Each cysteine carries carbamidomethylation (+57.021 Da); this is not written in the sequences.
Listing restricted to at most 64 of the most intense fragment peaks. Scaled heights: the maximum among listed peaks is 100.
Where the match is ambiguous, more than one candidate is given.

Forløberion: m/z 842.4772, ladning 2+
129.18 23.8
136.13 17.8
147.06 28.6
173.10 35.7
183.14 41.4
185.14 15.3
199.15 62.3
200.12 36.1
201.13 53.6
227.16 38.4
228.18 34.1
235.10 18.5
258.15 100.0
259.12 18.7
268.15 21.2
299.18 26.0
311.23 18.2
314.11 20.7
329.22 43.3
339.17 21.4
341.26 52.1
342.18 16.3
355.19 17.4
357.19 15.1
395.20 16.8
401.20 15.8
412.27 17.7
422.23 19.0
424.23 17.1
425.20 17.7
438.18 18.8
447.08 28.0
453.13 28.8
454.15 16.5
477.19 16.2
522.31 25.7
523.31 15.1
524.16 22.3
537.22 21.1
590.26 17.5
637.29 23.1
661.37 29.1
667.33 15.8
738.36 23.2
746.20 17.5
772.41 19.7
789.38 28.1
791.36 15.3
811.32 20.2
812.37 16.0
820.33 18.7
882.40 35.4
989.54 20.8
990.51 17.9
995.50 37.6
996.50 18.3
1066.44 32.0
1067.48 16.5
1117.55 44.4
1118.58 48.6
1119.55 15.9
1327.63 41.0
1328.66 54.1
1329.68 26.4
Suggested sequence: SLGVPIGATVQAIQAMK, 99%
Modified residues: none | Formula: C74H130N20O22S | Bond coverage: 10 of 16 | Species: Trichodesmium erythraeum
Matched peaks:
- 147.06: y1
- 173.10: a2
- 183.14: b2-H2O
- 201.13: b2
- 258.15: b3
- 329.22: a4
- 339.17: b4-H2O
- 357.19: b4
- 477.19: y4
- 590.26: y5
- 661.37: y6
- 667.33: a8
- 772.41: y7-NH3
- 789.38: y7
- 989.54: y9
- 1117.55: y11
- 1327.63: y13

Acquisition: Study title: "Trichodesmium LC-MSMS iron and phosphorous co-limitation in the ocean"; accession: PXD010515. Sample source (organism): Trichodesmium erythraeum IMS101. Protease used: trypsin. Data acquired on Orbitrap Fusion. Low-resolution MS/MS; allow 0.5 m/z on fragment masses.